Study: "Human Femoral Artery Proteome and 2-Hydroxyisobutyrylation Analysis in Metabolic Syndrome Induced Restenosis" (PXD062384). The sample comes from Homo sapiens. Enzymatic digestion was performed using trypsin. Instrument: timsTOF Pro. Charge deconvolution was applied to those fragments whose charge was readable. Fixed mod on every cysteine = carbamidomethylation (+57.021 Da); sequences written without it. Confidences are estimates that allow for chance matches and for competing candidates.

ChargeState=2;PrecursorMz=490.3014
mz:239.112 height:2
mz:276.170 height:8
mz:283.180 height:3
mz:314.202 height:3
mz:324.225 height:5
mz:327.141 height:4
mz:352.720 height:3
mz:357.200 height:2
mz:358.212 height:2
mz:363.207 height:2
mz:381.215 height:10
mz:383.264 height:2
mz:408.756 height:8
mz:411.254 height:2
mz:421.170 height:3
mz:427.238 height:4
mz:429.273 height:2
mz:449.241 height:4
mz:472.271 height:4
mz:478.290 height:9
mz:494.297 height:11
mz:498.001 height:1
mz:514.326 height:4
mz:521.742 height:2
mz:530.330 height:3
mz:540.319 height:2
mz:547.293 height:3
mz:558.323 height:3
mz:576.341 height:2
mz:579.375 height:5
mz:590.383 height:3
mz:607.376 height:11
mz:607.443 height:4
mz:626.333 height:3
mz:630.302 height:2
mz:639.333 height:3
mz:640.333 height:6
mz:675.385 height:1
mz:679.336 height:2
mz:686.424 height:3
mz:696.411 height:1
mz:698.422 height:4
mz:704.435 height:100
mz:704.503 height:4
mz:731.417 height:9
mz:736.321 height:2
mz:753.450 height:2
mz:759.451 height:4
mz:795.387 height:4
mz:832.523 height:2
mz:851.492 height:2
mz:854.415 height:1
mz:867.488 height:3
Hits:
* FKPLISFK [firm]
Modifications: none | Organism: Homo sapiens | Specificity: one end was not made by the enzyme
Peak assignments: y6 at 704.435, y5 at 607.376, y4 at 494.297, y3 at 381.215, b2 at 276.170, int(PLI) at 324.225, b6 at 686.424, y6^2 at 352.720, y3-H2O at 363.207, y7 at 832.523